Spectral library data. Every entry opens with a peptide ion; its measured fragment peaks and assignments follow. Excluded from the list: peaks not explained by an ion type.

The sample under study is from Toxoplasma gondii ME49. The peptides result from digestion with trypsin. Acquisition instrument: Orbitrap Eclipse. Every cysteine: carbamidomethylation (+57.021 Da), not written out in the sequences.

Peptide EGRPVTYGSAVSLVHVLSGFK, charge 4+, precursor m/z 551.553
* 136.075	100.0 <Imm-Y>
* 147.112	8.5 <y1>
* 311.669	18.9 <b6-H2O^2>
* 325.161	15.9 <b3-H2O>
* 343.172	9.0 <b3>
* 394.226	24.2 <y7^2>
* 438.236	14.7 <y4>
* 443.761	14.1 <y8^2>
* 500.302	10.0 <y9^2>
* 511.299	13.3 <a5>
* 521.283	29.8 <b5-H2O>
* 539.294	20.9 <b5>
* 543.819	56.4 <y10^2>
* 593.353	43.7 <y11^2>
* 612.345	8.8 <a6>
* 622.330	74.0 <b6-H2O>
* 628.871	22.7 <y12^2>
* 640.340	63.6 <b6>
* 650.386	32.2 <y6>
* 672.389	16.0 <y13^2>
* 691.895	9.4 <y14-H2O^2>
* 700.897	34.5 <y14^2>
* 782.429	8.1 <y15^2>
* 787.445	69.1 <y7>
* 803.402	11.9 <b7>
* 860.424	14.9 <b8>
* 886.514	46.9 <y8>
* 929.446	8.6 <b9-H2O>
* 999.597	19.6 <y9>
* 1086.628	70.1 <y10>
* 1185.695	10.9 <y11>
Chance of being right: 99%

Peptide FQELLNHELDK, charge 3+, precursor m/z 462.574
* 110.071	14.0 <Imm-H>
* 120.081	100.0 <Imm-F>
* 129.102	12.9 <y1-H2O>
* 130.086	8.2 <y1-NH3>
* 147.112	12.0 <y1>
* 215.139	10.2 <int. EL-CO>
* 243.134	5.5 <int. EL>
* 262.140	6.3 <y2>
* 504.269	8.1 <y4>
* 547.289	6.3 <y9-NH3^2>
* 611.313	6.9 <y10-NH3^2>
* 611.816	7.7 <y10-NH3^2 isotope>
* 641.334	6.1 <y5>
* 755.367	8.2 <y6>
* 868.462	5.6 <y7>
Chance of being right: 99%

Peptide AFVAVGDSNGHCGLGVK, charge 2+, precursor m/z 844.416
* 120.081	5.7 <Imm-F>
* 143.117	3.8 <int. VA-CO>
* 147.113	5.2 <y1>
* 171.112	7.3 <int. VA>
* 191.118	19.3 <a2>
* 219.113	45.4 <b2>
* 303.203	5.7 <y3>
* 318.181	51.3 <b3>
* 361.224	6.7 <a4>
* 389.218	34.5 <b4>
* 460.293	3.5 <a5>
* 473.309	5.3 <y5>
* 488.287	3.6 <b5>
* 600.777	9.3 <y12^2>
* 633.338	14.1 <y6>
* 650.309	15.2 <y13^2>
* 685.827	18.6 <y14^2>
* 735.361	9.3 <y15^2>
* 770.397	6.0 <y7>
* 827.421	10.3 <y8>
* 941.464	6.5 <y9>
* 1028.491	22.6 <y10>
* 1143.519	15.2 <y11>
* 1182.530	8.3 <y12-H2O>
* 1183.517	5.5 <y12-NH3>
* 1200.539	100.0 <y12>
* 1282.578	3.5 <y13-NH3>
* 1299.608	40.0 <y13>
* 1352.633	3.6 <y14-H2O>
* 1370.644	34.8 <y14>
* 1469.703	6.1 <y15>
Chance of being right: 99%